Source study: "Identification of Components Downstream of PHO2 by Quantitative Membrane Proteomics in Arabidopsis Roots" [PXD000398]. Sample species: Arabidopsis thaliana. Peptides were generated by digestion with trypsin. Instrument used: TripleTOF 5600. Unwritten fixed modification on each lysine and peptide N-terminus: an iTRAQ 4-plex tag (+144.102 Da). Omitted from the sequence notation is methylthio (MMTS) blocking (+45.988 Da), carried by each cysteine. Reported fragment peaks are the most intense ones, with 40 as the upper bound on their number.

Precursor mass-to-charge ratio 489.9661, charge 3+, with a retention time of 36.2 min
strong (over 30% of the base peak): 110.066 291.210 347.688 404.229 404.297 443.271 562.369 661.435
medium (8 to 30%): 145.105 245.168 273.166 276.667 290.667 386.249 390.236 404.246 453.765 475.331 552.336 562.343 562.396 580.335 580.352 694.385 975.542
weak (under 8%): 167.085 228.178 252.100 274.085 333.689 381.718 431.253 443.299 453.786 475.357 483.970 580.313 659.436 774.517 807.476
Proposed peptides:
1. QLGHNLVSALK (high, 99%)
Modified residues: only the fixed ones | Elemental formula: C60[13C]6H114N18[15N]2O17 | Calculated mass: 1466.8813 Da | Precursor mass error: -3.3 ppm | Cleavages seen: 10 of 10 | Order not shown by the fragments: none
Ion assignments: 245.168 (a1), 273.166 (b1), 290.667 (b4²⁺), 291.210 (y1), 347.688 (b5²⁺), 386.249 (b2), 404.229 (b6²⁺), 404.297 (y2), 443.271 (b3), 453.765 (b7²⁺), 475.331 (y3), 483.970 (precursor-H2O³⁺), 552.336 (a4), 562.369 (y4), 580.335 (b4), 661.435 (y5), 694.385 (b5), 774.517 (y6), 975.542 (b8-H2O)